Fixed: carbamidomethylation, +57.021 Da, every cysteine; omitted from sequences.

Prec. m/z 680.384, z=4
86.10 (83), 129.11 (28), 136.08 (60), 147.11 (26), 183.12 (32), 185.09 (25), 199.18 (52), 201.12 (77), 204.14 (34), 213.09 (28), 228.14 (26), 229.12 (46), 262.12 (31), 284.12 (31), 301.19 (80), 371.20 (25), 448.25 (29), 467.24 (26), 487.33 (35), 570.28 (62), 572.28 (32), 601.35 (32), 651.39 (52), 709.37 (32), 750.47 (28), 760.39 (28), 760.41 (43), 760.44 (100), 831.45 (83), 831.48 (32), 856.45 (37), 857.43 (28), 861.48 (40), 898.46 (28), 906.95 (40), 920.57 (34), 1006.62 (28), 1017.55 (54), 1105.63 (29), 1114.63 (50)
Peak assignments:
y1 +K: 147.11
y4 +NLL: 487.33
y7 +GSE: 760.41
y8 +A: 831.45
y10 +SV: 1017.55
y11 +P: 1114.63
b2 +EV: 229.12
a2: 201.12
immonium L/I: 86.10
Putative peptide: EVANAVVRPLGQVLGTPSVAGSENLLK
Conf.: 90%
Modified residues: none | Formula: C119H204N34O38 | Share of listed intensity explained: 30% | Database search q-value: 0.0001 | Protein: Ral GTPase-activating protein subunit beta (RALGAPB, Q86X10) | Protein's organism: Homo sapiens | Observed mass: 2717.507 Da | Residues whose order the peaks leave open: E1-V2, A3-T16, S18-V19, G21-E23, N24-L26

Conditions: Derived from Homo sapiens. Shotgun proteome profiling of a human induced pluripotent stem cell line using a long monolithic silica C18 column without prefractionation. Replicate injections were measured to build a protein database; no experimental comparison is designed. Tryptic peptides from 4 µg cell lysate, injected onto 2 m monolithic silica C18 capillary column (100 µm i.d.), 8 h gradient at 500 nL/min, TripleTOF 5600. Digestion enzyme: trypsin. The experiment used TripleTOF 5600 as its mass spectrometer.